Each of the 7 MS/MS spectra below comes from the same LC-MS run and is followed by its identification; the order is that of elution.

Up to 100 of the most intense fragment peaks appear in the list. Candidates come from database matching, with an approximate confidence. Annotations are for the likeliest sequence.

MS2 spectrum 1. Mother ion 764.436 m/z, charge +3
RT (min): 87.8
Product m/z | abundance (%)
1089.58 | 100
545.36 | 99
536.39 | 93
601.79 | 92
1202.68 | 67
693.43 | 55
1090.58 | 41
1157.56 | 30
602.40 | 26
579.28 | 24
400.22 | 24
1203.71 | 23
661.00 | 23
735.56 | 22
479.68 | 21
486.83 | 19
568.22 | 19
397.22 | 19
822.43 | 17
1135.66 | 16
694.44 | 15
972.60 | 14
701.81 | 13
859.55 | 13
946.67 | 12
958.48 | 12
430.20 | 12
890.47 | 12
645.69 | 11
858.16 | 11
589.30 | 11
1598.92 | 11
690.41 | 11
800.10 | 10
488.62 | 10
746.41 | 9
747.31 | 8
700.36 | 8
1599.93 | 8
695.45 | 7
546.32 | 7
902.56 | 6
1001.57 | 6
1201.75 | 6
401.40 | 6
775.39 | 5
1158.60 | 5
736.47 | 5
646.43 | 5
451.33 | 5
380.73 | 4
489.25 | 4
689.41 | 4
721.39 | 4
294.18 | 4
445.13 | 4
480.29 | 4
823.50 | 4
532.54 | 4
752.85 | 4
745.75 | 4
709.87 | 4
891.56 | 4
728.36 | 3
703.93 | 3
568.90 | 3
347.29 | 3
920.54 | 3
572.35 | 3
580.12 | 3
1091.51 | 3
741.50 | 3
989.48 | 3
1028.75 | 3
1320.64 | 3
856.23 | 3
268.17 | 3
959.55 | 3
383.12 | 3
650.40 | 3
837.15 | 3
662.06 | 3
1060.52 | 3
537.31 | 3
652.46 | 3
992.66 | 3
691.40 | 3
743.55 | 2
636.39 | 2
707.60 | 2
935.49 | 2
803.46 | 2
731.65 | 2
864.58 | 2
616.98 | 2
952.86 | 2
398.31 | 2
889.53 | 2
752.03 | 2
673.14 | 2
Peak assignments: 400.22 = y3+; 693.43 = y6+; 347.29 = y6++; 822.43 = y7+; 935.49 = y8+; 992.66 = y9+; 545.36 = y10++; 701.81 = y13++; 889.53 = b6+; 735.56 = b12++; 1598.92 = b13+; 800.10 = b13++; 946.67 = b16++; 579.28 = y5-NH3+; 572.35 = b3-H2O+; 536.39 = y10-H2O++ or b8-H2O++; 601.79 = y11++ or b9++; 958.48 = y18++ or b7-H2O+; 1089.58 = y10+ or b8+; 1202.68 = y11+ or b9+; 401.40 = y3+ isotope; 580.12 = y5-NH3+ isotope; 694.44 = y6+ isotope; 823.50 = y7+ isotope; 1599.93 = b13+ isotope
Best match: (tmtpro)-ADVAVESLIPGLEPPVPQR (99%)

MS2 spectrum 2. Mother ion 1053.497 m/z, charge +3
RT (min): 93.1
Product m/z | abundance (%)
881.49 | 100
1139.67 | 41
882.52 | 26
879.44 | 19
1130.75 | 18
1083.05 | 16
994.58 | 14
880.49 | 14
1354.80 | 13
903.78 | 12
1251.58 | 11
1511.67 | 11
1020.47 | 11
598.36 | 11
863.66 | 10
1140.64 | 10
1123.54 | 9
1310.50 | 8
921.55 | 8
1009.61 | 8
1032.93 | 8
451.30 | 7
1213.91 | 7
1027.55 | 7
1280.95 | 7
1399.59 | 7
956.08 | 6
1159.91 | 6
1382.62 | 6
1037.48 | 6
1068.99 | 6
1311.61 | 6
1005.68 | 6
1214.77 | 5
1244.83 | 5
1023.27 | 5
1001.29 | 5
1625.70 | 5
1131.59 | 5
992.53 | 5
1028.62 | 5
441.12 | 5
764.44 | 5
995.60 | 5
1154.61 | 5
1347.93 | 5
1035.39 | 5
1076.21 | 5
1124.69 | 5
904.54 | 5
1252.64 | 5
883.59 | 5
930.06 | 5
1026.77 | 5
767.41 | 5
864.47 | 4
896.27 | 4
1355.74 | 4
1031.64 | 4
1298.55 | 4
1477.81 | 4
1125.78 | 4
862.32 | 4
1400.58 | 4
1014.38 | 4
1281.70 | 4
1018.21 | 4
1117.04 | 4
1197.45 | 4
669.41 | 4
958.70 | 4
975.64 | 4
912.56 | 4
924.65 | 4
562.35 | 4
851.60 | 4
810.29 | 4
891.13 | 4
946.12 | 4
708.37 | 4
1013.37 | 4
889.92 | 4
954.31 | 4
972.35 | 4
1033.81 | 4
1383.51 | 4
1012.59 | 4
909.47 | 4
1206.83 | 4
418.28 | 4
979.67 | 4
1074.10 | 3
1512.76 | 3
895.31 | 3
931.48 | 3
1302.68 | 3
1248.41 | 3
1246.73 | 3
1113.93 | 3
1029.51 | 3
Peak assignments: 451.30 = y1+; 598.36 = y2+; 669.41 = y3+; 881.49 = y5+; 994.58 = y6+; 418.28 = b1+; 764.44 = b4+; 879.44 = b5+; 1123.54 = b7+; 1251.58 = b8+; 1382.62 = b9+; 1511.67 = b10+; 1625.70 = b11+; 921.55 = b13++; 1139.67 = b16++; 1354.80 = b20++; 1130.75 = b16-H2O++; 1083.05 = b15++ or y15-H2O++; 880.49 = b5+ isotope; 882.52 = y5+ isotope; 995.60 = y6+ isotope; 1124.69 = b7+ isotope; 1252.64 = b8+ isotope; 1383.51 = b9+ isotope; 1512.76 = b10+ isotope
Best match: (tmtpro)-IC(cam)DADPFQMENTDC(cam)YLPDAFK(tmtpro) (99%)

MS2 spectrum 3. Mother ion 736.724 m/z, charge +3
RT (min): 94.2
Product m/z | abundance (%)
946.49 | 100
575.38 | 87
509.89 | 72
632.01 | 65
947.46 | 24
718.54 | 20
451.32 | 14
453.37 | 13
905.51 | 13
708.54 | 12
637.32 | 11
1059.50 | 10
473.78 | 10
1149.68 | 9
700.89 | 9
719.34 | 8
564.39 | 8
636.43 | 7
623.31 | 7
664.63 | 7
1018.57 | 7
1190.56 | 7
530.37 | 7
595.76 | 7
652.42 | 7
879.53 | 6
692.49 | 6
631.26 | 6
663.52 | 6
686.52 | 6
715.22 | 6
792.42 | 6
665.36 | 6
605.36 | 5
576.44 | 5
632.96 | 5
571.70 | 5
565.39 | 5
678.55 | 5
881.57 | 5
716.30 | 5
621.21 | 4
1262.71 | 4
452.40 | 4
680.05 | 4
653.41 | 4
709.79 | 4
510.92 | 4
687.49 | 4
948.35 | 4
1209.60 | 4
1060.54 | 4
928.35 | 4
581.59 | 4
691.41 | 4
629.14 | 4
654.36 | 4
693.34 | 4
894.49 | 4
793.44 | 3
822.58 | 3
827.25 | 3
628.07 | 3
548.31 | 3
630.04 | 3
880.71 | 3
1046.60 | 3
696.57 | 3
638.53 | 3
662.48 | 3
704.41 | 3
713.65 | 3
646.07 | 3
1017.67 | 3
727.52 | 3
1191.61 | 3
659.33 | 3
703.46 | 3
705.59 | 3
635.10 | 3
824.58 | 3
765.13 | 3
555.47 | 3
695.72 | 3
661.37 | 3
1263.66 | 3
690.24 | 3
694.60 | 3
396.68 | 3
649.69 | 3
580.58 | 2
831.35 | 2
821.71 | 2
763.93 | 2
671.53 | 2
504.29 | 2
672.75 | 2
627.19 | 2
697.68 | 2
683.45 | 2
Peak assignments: 504.29 = y4+; 605.36 = y5+; 946.49 = y8+; 473.78 = y8++; 1059.50 = y9+; 1190.56 = y10+; 661.37 = b3+; 792.42 = b4+; 905.51 = b5+; 453.37 = b5++; 1018.57 = b6+; 509.89 = b6++; 1149.68 = b7+; 575.38 = b7++; 1262.71 = b8+; 632.01 = b8++; 947.46 = y8+ isotope; 1060.54 = y9+ isotope; 1191.61 = y10+ isotope; 1263.66 = b8+ isotope
Best match: (tmtpro)-ELNMIIMLPDETTDLR (99%)

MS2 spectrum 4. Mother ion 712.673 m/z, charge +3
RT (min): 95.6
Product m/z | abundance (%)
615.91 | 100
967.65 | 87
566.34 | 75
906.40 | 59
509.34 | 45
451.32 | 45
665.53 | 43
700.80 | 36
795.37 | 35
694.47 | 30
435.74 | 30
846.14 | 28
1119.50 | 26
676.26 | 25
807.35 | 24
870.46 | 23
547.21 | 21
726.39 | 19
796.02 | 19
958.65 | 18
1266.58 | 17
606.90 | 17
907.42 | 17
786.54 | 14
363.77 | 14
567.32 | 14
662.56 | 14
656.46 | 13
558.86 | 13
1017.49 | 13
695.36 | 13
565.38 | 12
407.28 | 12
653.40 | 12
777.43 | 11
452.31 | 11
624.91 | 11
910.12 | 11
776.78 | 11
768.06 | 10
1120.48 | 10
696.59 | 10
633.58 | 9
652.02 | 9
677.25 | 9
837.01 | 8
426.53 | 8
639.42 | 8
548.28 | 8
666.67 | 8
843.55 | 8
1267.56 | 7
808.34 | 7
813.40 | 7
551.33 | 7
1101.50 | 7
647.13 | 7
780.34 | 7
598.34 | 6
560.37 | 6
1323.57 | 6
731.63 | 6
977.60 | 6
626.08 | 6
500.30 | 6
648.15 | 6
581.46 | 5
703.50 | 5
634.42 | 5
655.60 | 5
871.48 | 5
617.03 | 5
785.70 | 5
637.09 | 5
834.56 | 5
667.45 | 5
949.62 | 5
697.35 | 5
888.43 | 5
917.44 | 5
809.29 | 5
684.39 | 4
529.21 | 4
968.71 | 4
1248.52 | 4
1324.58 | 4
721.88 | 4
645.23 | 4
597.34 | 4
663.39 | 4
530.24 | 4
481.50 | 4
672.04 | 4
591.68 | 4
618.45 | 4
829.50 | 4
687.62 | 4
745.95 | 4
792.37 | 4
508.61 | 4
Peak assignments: 451.32 = y1+; 566.34 = y2+; 726.39 = y3+; 363.77 = y3++; 813.40 = y4+; 407.28 = y4++; 870.46 = y5+; 435.74 = y5++; 1017.49 = y6+; 509.34 = y6++; 558.86 = y7++; 615.91 = y8++; 665.53 = y9++; 721.88 = y10++; 795.37 = y11++; 846.14 = y12++; 910.12 = y13++; 967.65 = y14++; 547.21 = b4+; 807.35 = b6+; 906.40 = b7+; 1119.50 = b9+; 560.37 = b9++; 1266.58 = b10+; 1323.57 = b11+; 662.56 = b11++; 606.90 = y8-H2O++; 656.46 = y9-H2O++; 837.01 = y12-H2O++; 958.65 = y14-H2O++; 529.21 = b4-H2O+; 676.26 = b5-H2O+; 888.43 = b7-H2O+; 1101.50 = b9-H2O+; 624.91 = b10-H2O++; 653.40 = b11-H2O++; 452.31 = y1+ isotope; 567.32 = y2+ isotope; 808.34 = b6+ isotope; 871.48 = y5+ isotope; 907.42 = b7+ isotope; 1120.48 = b9+ isotope; 1267.56 = b10+ isotope; 1324.58 = b11+ isotope
Best match: (ac)-C(cam)DQTFLVNVFGSC(cam)DK(tmtpro) (99%)

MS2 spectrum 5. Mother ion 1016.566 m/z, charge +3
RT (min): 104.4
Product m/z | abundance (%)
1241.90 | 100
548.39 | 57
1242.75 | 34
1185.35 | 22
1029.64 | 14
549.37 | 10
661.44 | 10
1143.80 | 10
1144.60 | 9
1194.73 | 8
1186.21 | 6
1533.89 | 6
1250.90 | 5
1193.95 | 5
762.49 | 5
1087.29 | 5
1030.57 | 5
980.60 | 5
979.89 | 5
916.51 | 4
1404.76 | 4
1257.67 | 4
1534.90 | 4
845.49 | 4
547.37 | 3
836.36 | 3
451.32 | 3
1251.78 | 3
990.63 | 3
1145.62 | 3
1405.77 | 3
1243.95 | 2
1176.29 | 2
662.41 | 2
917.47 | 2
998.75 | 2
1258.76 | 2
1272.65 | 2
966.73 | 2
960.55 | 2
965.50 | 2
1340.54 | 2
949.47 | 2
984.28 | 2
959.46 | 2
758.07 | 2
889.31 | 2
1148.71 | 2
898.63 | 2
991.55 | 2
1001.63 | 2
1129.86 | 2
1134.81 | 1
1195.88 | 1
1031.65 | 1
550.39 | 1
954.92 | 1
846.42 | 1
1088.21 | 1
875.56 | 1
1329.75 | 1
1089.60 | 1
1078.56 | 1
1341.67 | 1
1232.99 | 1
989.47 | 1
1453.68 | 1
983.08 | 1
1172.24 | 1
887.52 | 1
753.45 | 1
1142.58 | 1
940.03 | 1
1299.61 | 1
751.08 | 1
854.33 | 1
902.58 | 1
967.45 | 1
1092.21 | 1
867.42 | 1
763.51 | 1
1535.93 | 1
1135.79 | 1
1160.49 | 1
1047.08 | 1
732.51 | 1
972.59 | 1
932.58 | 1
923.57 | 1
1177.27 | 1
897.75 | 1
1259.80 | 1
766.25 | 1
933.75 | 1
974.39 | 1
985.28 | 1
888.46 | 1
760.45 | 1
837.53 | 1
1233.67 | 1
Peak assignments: 451.32 = y1+; 548.39 = y2+; 661.44 = y3+; 762.49 = y4+; 990.63 = y6+; 845.49 = b5+; 916.51 = b6+; 1029.64 = b7+; 1257.67 = b9+; 1404.76 = b10+; 1533.89 = b11+; 1087.29 = b17++; 1143.80 = b18++; 1241.90 = b20-H2O++; 1185.35 = b19-H2O++ or y19-H2O++; 549.37 = y2+ isotope; 662.41 = y3+ isotope; 763.51 = y4+ isotope; 846.42 = b5+ isotope; 917.47 = b6+ isotope; 991.55 = y6+ isotope; 1030.57 = b7+ isotope; 1405.77 = b10+ isotope; 1534.90 = b11+ isotope
Best match: (tmtpro)-NLEALALDLM(ox)EPEQAVDLTLPK(tmtpro) (99%)

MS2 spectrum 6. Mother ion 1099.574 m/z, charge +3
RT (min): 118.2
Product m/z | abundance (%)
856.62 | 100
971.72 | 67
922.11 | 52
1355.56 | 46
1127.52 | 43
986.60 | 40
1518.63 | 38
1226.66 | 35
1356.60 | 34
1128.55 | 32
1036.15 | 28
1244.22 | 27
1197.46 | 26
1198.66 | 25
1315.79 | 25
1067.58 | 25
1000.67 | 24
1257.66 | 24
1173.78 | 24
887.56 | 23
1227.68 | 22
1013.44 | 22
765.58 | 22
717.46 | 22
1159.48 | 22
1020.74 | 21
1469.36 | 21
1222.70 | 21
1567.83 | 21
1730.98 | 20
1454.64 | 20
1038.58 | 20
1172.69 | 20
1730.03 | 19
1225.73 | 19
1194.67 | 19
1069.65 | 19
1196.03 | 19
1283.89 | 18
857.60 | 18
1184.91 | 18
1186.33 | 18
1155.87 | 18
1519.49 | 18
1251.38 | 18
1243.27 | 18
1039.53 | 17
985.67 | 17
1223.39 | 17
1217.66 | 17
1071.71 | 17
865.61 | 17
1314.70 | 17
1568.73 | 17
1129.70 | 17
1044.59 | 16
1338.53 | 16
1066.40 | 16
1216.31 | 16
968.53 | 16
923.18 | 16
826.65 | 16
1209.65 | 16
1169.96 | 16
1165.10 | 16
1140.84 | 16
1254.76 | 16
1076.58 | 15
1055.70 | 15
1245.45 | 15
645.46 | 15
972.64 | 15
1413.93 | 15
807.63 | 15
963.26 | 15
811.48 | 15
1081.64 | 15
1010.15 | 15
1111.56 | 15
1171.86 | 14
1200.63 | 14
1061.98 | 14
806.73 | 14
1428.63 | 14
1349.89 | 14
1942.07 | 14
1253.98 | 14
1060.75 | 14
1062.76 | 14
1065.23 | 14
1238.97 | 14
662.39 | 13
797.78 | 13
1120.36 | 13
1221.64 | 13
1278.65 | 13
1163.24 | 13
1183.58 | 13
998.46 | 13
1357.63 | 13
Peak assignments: 1013.44 = y8+; 1127.52 = y9+; 1226.66 = y10+; 1355.56 = y11+; 1454.64 = y12+; 1567.83 = y13+; 1020.74 = y18++; 717.46 = b4+; 887.56 = b6+; 1000.67 = b7+; 1257.66 = b9+; 1314.70 = b10+; 1730.03 = b14+; 865.61 = b14++; 922.11 = b15++; 1942.07 = b16+; 971.72 = b16++; 1036.15 = b17++; 1222.70 = b20++; 1518.63 = b25++; 856.62 = b14-H2O++; 1128.55 = y9+ isotope; 1227.68 = y10+ isotope; 1356.60 = y11+ isotope; 1568.73 = y13+ isotope; 1730.98 = b14+ isotope
Best match: (tmtpro)-EGLIGLLQEGNTTVLVEVNC(cam)ETDFVSR (99%)

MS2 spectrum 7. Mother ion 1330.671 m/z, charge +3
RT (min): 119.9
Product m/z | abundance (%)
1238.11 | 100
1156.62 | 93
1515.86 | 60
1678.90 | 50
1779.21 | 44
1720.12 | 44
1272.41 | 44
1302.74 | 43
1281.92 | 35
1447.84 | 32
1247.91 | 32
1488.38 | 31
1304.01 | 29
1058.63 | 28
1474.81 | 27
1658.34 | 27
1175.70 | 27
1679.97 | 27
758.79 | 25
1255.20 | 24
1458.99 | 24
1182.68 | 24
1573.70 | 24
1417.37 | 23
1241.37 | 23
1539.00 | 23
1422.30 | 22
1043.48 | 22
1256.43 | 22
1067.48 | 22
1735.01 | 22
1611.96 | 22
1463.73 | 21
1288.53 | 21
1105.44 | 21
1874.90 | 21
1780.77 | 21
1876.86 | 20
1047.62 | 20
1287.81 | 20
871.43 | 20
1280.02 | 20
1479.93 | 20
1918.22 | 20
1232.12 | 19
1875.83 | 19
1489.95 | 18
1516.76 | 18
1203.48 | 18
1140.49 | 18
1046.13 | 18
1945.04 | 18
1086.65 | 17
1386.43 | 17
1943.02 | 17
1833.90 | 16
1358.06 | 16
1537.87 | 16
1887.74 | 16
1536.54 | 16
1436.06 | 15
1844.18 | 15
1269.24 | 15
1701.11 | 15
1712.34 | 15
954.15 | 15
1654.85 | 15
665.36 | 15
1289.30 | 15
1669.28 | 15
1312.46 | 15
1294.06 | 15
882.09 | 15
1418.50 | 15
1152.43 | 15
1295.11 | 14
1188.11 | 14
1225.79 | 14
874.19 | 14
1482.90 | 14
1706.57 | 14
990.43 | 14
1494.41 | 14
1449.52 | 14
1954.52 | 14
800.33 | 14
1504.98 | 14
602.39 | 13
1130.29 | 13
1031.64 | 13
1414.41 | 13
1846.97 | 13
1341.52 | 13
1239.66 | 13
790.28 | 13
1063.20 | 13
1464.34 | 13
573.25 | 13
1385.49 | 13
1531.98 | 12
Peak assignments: 665.36 = y3+; 1156.62 = y7+; 1058.63 = y15++; 1238.11 = y18++; 1287.81 = y19++; 1701.11 = y27++; 1302.74 = b10+; 1515.86 = b12+; 1678.90 = b13+; 1720.12 = b28++; 1239.66 = y8-H2O+; 1516.76 = b12+ isotope; 1679.97 = b13+ isotope
Best match: (tmtpro)-GVEVTDNALVNVYPVGEDYYAC(cam)TETNFITK(tmtpro) (90%)

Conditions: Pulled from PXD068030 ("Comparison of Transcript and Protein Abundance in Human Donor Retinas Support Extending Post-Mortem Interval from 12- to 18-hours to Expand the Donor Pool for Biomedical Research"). Derived from Homo sapiens. Conditions of this sample: material: retina (macular punch inferior to fovea); mixed in multiplex: post-mortem interval 12 h and 18 h, 7 donors; fraction: high pH fraction 26% acetonitrile. Proteolysis: trypsin. Run on Orbitrap Eclipse, fragmented with CID. Fragments were measured at unit resolution, so match them within 0.5 m/z.